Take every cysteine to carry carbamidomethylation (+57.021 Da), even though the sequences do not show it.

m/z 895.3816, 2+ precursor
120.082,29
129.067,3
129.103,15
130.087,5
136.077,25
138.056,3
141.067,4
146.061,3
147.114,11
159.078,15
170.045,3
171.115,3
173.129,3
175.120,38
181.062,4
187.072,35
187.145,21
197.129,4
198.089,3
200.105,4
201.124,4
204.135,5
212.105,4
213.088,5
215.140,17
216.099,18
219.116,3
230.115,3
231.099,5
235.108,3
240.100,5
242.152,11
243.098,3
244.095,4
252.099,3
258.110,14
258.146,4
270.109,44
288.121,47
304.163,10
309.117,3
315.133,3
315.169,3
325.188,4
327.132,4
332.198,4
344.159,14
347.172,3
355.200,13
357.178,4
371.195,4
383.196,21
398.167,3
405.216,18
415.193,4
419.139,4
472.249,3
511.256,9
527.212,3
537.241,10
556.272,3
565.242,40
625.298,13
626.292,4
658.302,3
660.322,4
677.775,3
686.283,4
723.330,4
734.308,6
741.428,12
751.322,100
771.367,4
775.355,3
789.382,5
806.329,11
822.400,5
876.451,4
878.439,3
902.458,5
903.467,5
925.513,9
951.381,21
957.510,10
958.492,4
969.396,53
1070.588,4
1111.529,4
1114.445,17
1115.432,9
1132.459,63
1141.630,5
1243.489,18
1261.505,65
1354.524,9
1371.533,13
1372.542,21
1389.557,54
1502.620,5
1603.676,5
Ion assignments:
Y immonium: 136.077
a2: 159.078
y1: 175.120
b2: 187.072
internal TL-CO: 187.145
internal TL-H2O: 197.129
internal ET-H2O: 213.088
internal TL: 215.140
internal QE-CO: 230.115
internal ET: 231.099
internal QE-H2O: 240.100
internal LQ: 242.152
internal QE: 258.110
b3-H2O: 270.109
b3: 288.121
y2: 304.163
internal LQE: 371.195
b4-H2O: 383.196
y3: 405.216
b5-H2O: 511.256
y4: 565.242
b6: 658.302
y9-H2O++: 686.283
y5: 751.322
y6-H2O: 951.381
y6: 969.396
y7-H2O: 1114.445
y7-NH3: 1115.432
y7: 1132.459
y8-H2O: 1243.489
y8: 1261.505
y9-H2O: 1371.533
y9-NH3: 1372.542
y9: 1389.557
y10: 1502.620
y11: 1603.676
Proposed peptides:
1. GETLQEYW[+31.9898]WCTER - 90%
Modifications: dioxidation on W8
Molecular formula: C78H108N20O27S
Theoretical neutral mass: 1788.7413 Da
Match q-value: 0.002
Measured neutral mass: 1788.749 Da
Residues whose order the peaks leave open: G1-E2

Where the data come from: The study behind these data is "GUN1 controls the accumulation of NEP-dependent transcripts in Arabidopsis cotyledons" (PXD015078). Taxon: Arabidopsis thaliana. Conditions of this sample: strain: Col-0; genotype: wild type; material: seedlings (cotyledons); treatment: none (no lincomycin); time: 6 days after sowing; extract: soluble protein fraction. Digestion protease: trypsin. MS instrument: Q Exactive.